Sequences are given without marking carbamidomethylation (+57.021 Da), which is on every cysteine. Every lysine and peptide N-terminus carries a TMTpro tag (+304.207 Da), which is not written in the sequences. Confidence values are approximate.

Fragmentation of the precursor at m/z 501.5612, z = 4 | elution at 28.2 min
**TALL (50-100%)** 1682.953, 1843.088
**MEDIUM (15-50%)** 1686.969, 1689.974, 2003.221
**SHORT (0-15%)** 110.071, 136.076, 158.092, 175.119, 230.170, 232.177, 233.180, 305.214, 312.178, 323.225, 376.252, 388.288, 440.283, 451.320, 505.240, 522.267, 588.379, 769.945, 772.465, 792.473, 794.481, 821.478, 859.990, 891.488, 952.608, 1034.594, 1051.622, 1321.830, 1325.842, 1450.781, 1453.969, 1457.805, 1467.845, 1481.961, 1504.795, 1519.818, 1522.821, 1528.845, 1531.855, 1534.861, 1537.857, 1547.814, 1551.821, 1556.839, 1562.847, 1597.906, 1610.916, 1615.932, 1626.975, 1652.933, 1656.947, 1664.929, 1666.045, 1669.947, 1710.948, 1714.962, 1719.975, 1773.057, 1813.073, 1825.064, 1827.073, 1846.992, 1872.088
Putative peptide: ASGKPKPSYR
Conf.: 90%
Other candidates: none
Theoretical neutral mass: 2002.2145 Da
Mass error: +0.6 ppm
Share of listed intensity explained: 17%
Bonds covered: 5 of 9
Observed mass: 2002.216 Da
Marked peaks:
m/z 175.119: y1
m/z 522.267: y4
m/z 1051.622: y6
m/z 376.252: b1
m/z 952.608: b4
m/z 1481.961: b6
m/z 1666.045: b8
m/z 158.092: y1-NH3
m/z 505.240: y4-NH3
m/z 1034.594: y6-NH3
m/z 1453.969: a6
m/z 2003.221: precursor
m/z 136.076: Y immonium
m/z 305.214: whole tag

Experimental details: Sample from Rattus norvegicus. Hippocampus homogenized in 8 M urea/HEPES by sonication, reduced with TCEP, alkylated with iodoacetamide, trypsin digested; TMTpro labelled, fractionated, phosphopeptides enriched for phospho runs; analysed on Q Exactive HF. Digested with trypsin. For these measurements the instrument was Q Exactive HF.